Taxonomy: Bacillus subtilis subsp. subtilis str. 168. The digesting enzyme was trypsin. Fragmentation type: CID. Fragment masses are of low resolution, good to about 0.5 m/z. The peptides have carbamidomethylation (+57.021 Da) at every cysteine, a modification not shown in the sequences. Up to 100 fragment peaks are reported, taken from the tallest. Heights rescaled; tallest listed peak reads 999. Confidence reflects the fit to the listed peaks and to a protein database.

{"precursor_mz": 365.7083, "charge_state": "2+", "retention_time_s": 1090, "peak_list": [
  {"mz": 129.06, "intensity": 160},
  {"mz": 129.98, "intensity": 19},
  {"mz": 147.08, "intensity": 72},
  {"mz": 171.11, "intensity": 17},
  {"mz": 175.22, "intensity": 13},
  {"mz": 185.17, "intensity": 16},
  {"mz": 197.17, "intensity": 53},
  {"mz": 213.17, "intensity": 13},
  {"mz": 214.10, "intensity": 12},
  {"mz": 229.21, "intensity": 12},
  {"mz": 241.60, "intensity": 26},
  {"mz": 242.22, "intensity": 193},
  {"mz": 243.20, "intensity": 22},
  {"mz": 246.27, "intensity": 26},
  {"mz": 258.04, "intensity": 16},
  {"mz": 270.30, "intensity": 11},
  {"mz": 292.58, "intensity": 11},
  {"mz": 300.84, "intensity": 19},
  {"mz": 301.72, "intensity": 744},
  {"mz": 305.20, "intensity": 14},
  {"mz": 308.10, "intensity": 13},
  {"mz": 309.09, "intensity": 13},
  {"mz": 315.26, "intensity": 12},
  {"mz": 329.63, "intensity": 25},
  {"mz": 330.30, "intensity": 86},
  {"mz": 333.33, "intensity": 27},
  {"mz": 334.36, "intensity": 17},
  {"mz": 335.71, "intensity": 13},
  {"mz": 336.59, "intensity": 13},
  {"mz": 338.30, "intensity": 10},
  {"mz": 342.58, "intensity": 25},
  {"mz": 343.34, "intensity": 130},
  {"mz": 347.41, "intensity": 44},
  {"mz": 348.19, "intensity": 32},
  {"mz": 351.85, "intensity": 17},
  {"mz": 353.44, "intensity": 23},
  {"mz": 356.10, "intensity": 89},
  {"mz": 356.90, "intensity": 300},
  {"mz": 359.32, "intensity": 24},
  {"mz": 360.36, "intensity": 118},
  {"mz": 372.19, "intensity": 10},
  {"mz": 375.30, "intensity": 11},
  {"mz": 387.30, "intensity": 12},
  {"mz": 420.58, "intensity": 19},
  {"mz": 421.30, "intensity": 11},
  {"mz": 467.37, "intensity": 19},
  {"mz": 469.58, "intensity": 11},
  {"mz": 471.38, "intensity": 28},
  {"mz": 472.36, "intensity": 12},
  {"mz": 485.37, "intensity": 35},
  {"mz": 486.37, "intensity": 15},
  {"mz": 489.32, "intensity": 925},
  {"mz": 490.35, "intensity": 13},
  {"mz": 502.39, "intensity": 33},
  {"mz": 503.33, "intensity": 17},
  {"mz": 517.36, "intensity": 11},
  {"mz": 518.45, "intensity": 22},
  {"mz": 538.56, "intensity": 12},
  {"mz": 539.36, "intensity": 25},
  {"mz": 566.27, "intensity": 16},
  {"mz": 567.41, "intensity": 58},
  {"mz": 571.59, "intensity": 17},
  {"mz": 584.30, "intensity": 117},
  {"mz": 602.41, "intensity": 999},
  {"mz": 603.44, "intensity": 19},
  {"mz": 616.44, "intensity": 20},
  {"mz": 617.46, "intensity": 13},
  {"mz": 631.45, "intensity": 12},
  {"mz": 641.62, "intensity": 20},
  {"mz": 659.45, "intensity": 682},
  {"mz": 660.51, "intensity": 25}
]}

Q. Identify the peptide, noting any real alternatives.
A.
  AGLENVK - very strong

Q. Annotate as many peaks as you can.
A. 147.08 y1 +K | 246.27 y2 +V | 360.36 y3 +N | 489.32 y4 +E | 602.41 y5 +L | 301.72 y5 2+ | 659.45 y6 +G | 330.30 y6 2+ | 129.06 b2 +AG | 242.22 b3 +L | 485.37 b5 +EN | 584.30 b6 +V | 471.38 y4-H2O | 567.41 b6-NH3 | 343.34 y3-NH3 or a4 | 356.90 p-H2O 2+ | 472.36 y4-H2O isotope | 486.37 b5 isotope | 490.35 y4 isotope | 603.44 y5 isotope | 660.51 y6 isotope

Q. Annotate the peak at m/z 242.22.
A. m/z 242.22 is labelled b3, which refers to the first 3 residues (AGL), charge 1+.

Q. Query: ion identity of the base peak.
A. At m/z 602.41: y5, corresponding to the last 5 residues (LENVK), charge 1+.